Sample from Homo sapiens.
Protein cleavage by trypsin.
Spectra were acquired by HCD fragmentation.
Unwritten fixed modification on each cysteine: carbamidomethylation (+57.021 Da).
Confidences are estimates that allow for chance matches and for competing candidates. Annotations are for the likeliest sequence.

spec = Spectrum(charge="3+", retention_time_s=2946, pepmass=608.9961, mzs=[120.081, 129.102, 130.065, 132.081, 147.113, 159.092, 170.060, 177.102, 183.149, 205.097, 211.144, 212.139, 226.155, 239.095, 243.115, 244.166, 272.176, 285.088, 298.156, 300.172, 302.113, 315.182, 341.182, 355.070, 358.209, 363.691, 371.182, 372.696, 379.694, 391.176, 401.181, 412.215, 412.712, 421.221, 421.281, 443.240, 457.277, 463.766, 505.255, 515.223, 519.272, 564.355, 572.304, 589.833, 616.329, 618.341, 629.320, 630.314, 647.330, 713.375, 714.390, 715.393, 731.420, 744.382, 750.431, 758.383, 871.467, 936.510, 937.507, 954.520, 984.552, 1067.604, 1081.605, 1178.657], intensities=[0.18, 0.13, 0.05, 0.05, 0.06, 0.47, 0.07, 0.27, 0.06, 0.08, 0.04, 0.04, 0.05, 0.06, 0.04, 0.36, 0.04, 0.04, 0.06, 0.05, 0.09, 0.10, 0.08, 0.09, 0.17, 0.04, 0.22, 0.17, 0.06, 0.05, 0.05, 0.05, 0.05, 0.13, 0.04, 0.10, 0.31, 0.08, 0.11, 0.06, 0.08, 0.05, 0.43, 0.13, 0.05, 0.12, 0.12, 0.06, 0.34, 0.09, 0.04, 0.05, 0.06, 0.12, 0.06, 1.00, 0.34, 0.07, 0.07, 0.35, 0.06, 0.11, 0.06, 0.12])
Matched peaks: {"immonium F": 120.081, "y1-H2O": 129.102, "y1": 147.113, "immonium W": 159.092, "a2": 177.102, "internal-PL-CO": 183.149, "b2": 205.097, "internal-PL": 211.144, "y2-H2O": 226.155, "y2": 244.166, "internal-IW-CO": 272.176, "internal-IW": 300.172, "internal-WD": 302.113, "internal-WK": 315.182, "y3-NH3": 341.182, "y3": 358.209, "b6-H2O++": 363.691, "y6-NH3++": 371.182, "b6++": 372.696, "y6++": 379.694, "b3": 391.176, "internal-WDV": 401.181, "b7-H2O++": 412.215, "b7-NH3++": 412.712, "b7++": 421.221, "internal-PPLI": 421.281, "internal-WKQ": 443.240, "y4": 457.277, "internal-WDVN": 515.223, "b4": 519.272, "y5": 572.304, "y10++": 589.833, "b10-H2O++": 618.341, "b5-H2O": 629.320, "b5": 647.330, "b6": 744.382, "y6": 758.383, "y7": 871.467, "b8-H2O": 936.510, "b8-H2O 13C": 937.507, "b8": 954.520, "y8": 984.552, "b9": 1067.604, "y9": 1081.605, "y10": 1178.657}
Candidates, best first: {"GFWKQPPLIWDVNPK": "almost certain, 99%"}
Mods: none | Theoretical neutral mass: 1823.9723 Da | Precursor mass error: -3.2 ppm | Matched intensity: 86% | Cleavages seen: 13 of 14 | Order taken from the database: G1-F2